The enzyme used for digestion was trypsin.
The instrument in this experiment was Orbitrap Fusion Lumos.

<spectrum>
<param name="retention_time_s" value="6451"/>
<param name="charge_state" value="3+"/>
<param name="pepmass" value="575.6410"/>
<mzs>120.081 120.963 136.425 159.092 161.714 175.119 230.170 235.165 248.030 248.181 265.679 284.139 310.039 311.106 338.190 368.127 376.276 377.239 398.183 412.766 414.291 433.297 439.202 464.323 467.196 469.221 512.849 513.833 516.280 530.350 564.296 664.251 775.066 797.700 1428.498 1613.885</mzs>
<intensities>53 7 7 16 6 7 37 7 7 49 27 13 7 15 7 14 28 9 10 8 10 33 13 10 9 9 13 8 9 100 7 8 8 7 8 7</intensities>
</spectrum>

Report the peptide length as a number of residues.
The peptide has 13 residues.

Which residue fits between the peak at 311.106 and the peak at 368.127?
The spacing of 57.021 matches glycine (G), whose residue mass is 57.021.

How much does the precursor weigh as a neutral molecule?
In daltons, 1723.901, from (m/z − 1.00728) × 3.

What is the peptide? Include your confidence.
1. M(+15.99)YGVLPWNAFPGK(+229.16) (secure)

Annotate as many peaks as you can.
120.081 is F immonium | 159.092 is W immonium | 230.170 is cleaved tag | 265.679 is y3++ | 284.139 is int PW | 311.106 is b2 | 368.127 is b3 | 376.276 is y1 | 398.183 is int PWN | 433.297 is y2 | 439.202 is a4 | 467.196 is b4 | 469.221 is int PWNA | 516.280 is y7-NH3++ | 530.350 is y3

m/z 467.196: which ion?
The ion observed at m/z 467.196 is b4. It represents the first 4 residues (MYGV), charge 1+.

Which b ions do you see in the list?
b2, b3 and b4.

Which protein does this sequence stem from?
Myelin proteolipid protein (Plp1, P60202), residues 206 to 218.